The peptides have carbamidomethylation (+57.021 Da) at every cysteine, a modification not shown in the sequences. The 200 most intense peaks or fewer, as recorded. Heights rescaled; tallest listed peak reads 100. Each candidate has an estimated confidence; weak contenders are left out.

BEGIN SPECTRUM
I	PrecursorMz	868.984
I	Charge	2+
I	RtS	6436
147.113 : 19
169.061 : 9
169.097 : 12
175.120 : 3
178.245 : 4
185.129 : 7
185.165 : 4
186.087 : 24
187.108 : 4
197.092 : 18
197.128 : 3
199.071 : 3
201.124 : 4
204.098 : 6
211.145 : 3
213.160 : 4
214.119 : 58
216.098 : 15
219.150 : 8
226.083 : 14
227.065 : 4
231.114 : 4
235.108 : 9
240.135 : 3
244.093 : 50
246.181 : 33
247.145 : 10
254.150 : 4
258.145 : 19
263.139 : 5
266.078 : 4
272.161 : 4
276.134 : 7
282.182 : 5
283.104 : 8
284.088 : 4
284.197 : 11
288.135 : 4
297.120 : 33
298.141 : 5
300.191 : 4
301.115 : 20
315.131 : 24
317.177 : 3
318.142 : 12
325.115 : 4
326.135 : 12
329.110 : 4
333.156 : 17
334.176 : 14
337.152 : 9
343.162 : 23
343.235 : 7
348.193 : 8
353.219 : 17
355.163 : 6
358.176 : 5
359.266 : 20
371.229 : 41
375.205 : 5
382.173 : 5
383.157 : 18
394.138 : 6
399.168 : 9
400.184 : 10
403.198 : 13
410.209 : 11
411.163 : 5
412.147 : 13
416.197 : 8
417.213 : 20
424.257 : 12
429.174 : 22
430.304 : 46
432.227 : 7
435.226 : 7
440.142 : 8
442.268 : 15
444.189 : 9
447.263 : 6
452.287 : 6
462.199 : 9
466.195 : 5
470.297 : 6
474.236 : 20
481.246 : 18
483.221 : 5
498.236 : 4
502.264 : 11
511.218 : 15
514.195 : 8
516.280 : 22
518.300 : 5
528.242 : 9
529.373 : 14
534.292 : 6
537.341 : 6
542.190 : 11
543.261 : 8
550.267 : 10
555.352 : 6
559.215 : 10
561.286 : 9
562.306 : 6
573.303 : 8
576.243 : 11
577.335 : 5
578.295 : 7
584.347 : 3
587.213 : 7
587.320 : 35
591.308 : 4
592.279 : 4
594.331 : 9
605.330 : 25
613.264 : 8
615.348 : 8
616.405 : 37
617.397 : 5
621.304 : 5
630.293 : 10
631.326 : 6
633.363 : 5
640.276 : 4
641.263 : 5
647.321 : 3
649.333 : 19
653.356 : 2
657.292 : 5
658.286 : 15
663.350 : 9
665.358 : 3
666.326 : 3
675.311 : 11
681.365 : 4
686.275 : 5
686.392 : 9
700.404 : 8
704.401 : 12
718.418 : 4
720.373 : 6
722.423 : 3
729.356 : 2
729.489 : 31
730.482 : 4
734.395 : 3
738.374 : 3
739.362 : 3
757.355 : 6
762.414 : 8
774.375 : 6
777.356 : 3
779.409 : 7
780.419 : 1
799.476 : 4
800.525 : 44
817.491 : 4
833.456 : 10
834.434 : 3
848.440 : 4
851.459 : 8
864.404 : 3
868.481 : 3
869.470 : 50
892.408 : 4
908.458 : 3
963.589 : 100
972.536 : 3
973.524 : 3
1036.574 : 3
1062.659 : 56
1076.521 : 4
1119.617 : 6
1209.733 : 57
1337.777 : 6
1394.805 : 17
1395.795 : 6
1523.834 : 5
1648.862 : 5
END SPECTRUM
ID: VNEGQFVYALSVAIVK
Match probability: 99%
Other possibilities: -
Mods: none | Formula: C81H129N19O23 | Backbone bonds with an ion: 14 of 15
Peak labels: 147.113 y(1) | 169.097 int(SV-H2O) | 185.129 int(AL) | 185.165 int(IV-CO) | 186.087 int(GQ) | 187.108 int(SV) | 197.092 b(2)-NH3 | 201.124 int(LS) | 213.160 int(IV) | 214.119 b(2) | 216.098 int(NE-CO) | 219.150 int(FV-CO) | 226.083 int(NE-H2O) | 235.108 int(YA) | 240.135 int(SVA-H2O) | 244.093 int(NE) | 246.181 y(2) | 247.145 int(FV) | 254.150 int(ALS-H2O) | 258.145 int(SVA) | 263.139 int(VY) | 272.161 int(ALS) | 276.134 int(QF) | 282.182 int(LSV-H2O) | 283.104 int(NEG-H2O) | 284.197 int(VAI) | 297.120 int(EGQ-H2O) | 300.191 int(LSV) | 301.115 int(NEG) | 315.131 int(EGQ) | 326.135 b(3)-NH3 | 333.156 int(GQF) | 334.176 int(VYA) | 343.162 b(3) | 348.193 int(YAL) | 359.266 y(3) | 371.229 int(ALSV) | 375.205 int(QFV) | 382.173 b(4)-H2O | 383.157 b(4)-NH3 | 400.184 b(4) | 410.209 int(FVY) | 429.174 int(NEGQ) | 430.304 y(4) | 432.227 int(GQFV) | 435.226 int(YALS) | 447.263 int(VYAL) | 462.199 int(EGQF) | 481.246 int(FVYA) | 511.218 b(5)-NH3 | 528.242 b(5) | 529.373 y(5) | 616.405 y(6) | 658.286 b(6)-NH3 | 675.311 b(6) | 729.489 y(7) | 757.355 b(7)-NH3 | 774.375 b(7) | 800.525 y(8) | 963.589 y(9) | 1062.659 y(10) | 1209.733 y(11) | 1337.777 y(12) | 1394.805 y(13)

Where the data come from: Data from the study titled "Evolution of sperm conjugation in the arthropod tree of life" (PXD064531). Sample conditions: organism: Cuerna striata; material: spermatostyles (pooled from several males); extract: SDS-PAGE gel slice, in-gel tryptic digest; fraction: gel slice 2. The digesting enzyme was trypsin. Tandem mass spectra were obtained on Orbitrap Fusion Lumos.